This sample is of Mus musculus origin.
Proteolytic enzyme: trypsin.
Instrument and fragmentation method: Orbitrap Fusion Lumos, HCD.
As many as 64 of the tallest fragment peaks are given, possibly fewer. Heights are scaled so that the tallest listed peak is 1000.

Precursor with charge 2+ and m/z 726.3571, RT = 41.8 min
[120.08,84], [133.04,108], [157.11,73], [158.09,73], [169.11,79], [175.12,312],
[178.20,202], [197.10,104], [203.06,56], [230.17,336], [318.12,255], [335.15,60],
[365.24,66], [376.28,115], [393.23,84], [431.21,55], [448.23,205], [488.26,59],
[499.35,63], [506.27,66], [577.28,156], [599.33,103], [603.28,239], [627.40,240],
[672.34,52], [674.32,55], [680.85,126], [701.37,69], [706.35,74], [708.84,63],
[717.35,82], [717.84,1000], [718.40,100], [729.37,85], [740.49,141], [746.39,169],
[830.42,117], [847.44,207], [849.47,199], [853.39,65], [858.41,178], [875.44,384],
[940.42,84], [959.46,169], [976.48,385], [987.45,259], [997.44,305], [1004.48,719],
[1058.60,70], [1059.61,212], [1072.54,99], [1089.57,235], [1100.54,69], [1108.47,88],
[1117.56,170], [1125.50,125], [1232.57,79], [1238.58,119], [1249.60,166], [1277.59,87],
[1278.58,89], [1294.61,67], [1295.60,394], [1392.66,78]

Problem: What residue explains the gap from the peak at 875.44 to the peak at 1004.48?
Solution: Peak-to-peak difference 129.04; matches glutamate (E), residue mass 129.04.

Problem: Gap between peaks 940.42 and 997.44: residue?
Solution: With a residue mass of 57.02, glycine (G) matches the gap of 57.02.

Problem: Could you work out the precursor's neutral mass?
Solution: M = (m/z − 1.00728) × 2 = 1450.700 Da.

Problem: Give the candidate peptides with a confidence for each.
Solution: RGLQGSFEELC[+57.0215]R
Reliability: 0.99

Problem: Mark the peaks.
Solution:
- immonium F, 120.08
- immonium C(cam), 133.04
- y(1)-H2O+, 157.11
- y(1)-NH3+, 158.09
- y(1)+, 175.12
- b(2)-NH3+, 197.10
- y(2)-NH3+, 318.12
- y(2)+, 335.15
- y(3)-NH3+, 431.21
- y(3)+, 448.23
- y(4)+, 577.28
- b(6)+, 599.33
- prec-H2O++, 717.35
- prec-NH3++, 717.84
- a(7)+, 718.40
- b(7)-NH3+, 729.37
- b(7)+, 746.39
- a(8)+, 847.44
- y(6)+, 853.39
- b(8)-NH3+, 858.41
- b(8)+, 875.44
- y(7)+, 940.42
- a(9)+, 976.48
- b(9)-NH3+, 987.45
- y(8)+, 997.44
- b(9)+, 1004.48
- a(10)+, 1089.57
- b(10)-NH3+, 1100.54
- y(9)-NH3+, 1108.47
- b(10)+, 1117.56
- y(9)+, 1125.50
- y(10)+, 1238.58
- a(11)+, 1249.60
- b(11)+, 1277.59
- y(11)-NH3+, 1278.58
- y(11)+, 1295.60

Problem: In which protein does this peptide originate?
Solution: Long-chain-fatty-acid--CoA ligase 1 (Acsl1, P41216), residues 616 to 627.

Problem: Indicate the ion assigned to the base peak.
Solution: Ion: prec-NH3++. m/z: 717.84. Corresponds to the whole peptide after loss of ammonia.

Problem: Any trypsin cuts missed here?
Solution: Yes, 1; the enzyme did not cut after R1.

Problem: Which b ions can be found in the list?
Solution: b6, b7, b8, b9, b10 and b11.